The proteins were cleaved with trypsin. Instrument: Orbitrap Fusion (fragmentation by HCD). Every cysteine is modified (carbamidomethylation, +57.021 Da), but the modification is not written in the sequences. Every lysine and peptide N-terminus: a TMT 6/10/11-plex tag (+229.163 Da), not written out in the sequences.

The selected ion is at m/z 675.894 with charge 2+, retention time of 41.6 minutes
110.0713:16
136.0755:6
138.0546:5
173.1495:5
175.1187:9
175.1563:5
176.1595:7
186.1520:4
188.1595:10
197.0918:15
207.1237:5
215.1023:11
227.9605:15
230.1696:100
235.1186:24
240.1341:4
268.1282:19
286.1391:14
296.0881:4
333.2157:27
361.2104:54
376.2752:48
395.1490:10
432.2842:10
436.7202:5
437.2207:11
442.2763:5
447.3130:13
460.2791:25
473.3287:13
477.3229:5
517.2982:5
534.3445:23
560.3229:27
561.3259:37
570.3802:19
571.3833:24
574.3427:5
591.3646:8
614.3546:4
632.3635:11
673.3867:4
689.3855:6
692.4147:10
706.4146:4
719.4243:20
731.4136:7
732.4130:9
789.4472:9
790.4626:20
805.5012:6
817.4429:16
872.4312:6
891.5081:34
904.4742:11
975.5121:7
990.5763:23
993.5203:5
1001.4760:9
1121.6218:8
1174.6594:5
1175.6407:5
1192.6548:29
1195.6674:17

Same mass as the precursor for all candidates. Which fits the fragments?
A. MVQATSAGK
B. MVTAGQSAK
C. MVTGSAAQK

B; MVTAGQSAK.

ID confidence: 99%
Identified fragments:
| m/z | ion |
|---|---|
| 230.17 | tag ion |
| 333.22 | a1 |
| 361.21 | b1 |
| 376.28 | y1 |
| 432.28 | a2 |
| 447.31 | y2 |
| 460.28 | b2 |
| 534.34 | y3 |
| 561.33 | b3 |
| 614.35 | b4-H2O |
| 632.36 | b4 |
| 689.39 | b5 |
| 719.42 | y5 |
| 789.45 | a6 |
| 790.46 | y6 |
| 817.44 | b6 |
| 891.51 | y7 |
| 904.47 | b7 |
| 975.51 | b8 |
| 990.58 | y8 |